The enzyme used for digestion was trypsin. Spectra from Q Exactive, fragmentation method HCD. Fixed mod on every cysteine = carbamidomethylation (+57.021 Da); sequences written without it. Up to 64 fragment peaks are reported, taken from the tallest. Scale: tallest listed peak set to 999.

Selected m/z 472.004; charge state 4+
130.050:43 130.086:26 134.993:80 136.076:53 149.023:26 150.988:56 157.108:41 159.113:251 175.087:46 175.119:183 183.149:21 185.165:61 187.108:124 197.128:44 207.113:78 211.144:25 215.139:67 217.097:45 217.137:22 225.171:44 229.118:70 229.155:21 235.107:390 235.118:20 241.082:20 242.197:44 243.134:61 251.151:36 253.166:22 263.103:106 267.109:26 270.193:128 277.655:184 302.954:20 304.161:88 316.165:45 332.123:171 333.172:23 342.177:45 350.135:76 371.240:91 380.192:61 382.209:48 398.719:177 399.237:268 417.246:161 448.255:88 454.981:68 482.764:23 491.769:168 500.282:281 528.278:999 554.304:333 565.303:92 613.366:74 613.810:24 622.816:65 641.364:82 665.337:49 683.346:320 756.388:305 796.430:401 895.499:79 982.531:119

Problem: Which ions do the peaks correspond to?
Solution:
y1 +R: 175.12
y2 +E: 304.16
y3 +I: 417.25
y4 +H: 554.30
y4(2+): 277.66
y5 +E: 683.35
y5(2+): 342.18
y6 +L: 796.43
y6(2+): 398.72
y7 +V: 895.50
y7(2+): 448.26
y8 +S: 982.53
y8(2+): 491.77
y9(2+) +F: 565.30
y10(2+) +D: 622.82
b2 +RL: 270.19
b3 +E: 399.24
b4 +E: 528.28
b5 +I: 641.36
b6 +D: 756.39
y1-H2O: 157.11
y5-H2O: 665.34
y5-H2O(2+): 333.17
y8-H2O(2+): 482.76
y10-H2O(2+): 613.81
b2-NH3: 253.17
b3-NH3: 382.21
a2: 242.20
a3: 371.24
a4: 500.28
a5: 613.37
internal SV-CO: 159.11
internal SV: 187.11
internal FS-CO: 207.11
internal LE-CO: 215.14
internal FS-H2O: 217.10
internal ID: 229.12
internal FS: 235.11
internal LE: 243.13
internal HI: 251.15
internal DF: 263.10
internal EH: 267.11
internal DFS-H2O: 332.12
internal DFS: 350.14
internal LEH: 380.19

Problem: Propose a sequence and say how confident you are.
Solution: RLEEIDFSVLEHIER - very high